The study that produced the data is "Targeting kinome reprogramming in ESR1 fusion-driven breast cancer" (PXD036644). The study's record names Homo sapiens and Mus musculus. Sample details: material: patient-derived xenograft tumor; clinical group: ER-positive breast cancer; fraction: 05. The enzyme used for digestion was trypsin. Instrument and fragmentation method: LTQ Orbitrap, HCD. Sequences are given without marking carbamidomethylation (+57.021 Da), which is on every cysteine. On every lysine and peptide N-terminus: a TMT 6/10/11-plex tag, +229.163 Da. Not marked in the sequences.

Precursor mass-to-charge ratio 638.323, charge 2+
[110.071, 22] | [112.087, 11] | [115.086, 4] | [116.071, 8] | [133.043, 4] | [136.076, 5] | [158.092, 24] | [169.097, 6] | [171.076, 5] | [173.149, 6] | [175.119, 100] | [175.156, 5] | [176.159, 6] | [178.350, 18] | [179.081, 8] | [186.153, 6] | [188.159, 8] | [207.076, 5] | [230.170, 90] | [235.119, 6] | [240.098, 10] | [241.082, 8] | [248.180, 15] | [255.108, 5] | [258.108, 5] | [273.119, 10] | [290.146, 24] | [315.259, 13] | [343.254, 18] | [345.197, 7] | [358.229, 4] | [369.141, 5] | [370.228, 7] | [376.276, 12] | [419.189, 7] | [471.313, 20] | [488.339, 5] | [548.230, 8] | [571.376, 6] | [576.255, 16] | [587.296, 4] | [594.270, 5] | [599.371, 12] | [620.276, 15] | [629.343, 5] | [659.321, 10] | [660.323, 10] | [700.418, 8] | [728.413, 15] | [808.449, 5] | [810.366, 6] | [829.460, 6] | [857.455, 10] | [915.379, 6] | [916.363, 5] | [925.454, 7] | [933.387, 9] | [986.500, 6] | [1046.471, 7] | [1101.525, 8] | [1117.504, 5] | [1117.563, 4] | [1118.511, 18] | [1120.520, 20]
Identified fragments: immonium R-17 = 112.087; y1-17 = 158.092; y1 = 175.119; cleaved tag = 230.170; y2-17 = 273.119; y2 = 290.146; a1 = 315.259; b1 = 343.254; y3 = 419.189; b2 = 471.313; y4 = 548.230; a3 = 571.376; b3 = 599.371; a4 = 700.418; b4 = 728.413; a5 = 829.460; b5 = 857.455; y7-18 = 915.379; y7-17 = 916.363; y7 = 933.387; b6 = 986.500; b7 = 1101.525
Top candidate: LQQEEEDR
Certainty: 0.99
Competing matches: nothing close
Mods: only the fixed ones | Formula: C49[13C]4H87N14[15N]O21 | Calculated mass: 1274.6305 Da | Observed mass: 1274.631 Da